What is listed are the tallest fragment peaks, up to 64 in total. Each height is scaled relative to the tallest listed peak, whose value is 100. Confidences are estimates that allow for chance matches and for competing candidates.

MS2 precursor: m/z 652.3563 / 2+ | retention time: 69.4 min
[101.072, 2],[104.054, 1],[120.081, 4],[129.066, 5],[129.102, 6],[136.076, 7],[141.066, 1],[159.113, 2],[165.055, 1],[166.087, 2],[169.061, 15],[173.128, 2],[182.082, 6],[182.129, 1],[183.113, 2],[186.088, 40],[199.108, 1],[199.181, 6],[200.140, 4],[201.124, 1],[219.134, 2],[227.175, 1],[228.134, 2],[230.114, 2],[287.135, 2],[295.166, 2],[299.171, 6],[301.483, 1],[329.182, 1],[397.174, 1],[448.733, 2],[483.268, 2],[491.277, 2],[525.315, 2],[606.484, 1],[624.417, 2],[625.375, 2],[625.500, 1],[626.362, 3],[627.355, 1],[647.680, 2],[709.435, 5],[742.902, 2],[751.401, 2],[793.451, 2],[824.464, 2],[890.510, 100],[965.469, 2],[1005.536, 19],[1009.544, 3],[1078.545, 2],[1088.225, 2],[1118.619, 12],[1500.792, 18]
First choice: GQLDPTQRILY - almost certain, 99%
Modifications: none
Chemical formula: C58H94N16O18
Calculated monoisotopic mass: 1302.6932 Da
Precursor mass error: +3.7 ppm
Share of listed intensity explained: 73%
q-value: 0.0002
Observed mass: 1302.698 Da
Order taken from the database: G1-Q2, T6-R8
Fragment annotation: 182.08 -> y1 | 295.17 -> y2 | 793.45 -> y6 | 890.51 -> y7 | 1005.54 -> y8 | 1118.62 -> y9 | 186.09 -> b2 | 299.17 -> b3 | 448.73 -> b8 2+ | 1009.54 -> b9 | 169.06 -> b2-NH3 | 397.17 -> b4-NH3 | 199.11 -> internal PT | 199.18 -> internal IL-CO | 227.18 -> internal IL | 230.11 -> internal TQ | 483.27 -> internal PTQR | 709.44 -> internal PTQRIL | 101.07 -> imm(Q) | 136.08 -> imm(Y)

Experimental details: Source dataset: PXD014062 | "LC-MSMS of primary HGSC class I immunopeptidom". Species sampled: Homo sapiens. Recorded for this sample: material: ovarian tumor tissue; clinical group: high-grade serous ovarian carcinoma; extract: MHC class I immunoprecipitated peptides (W6/32). The peptides were analyzed without enzymatic digestion. Mass spectrometer used: Q Exactive HF.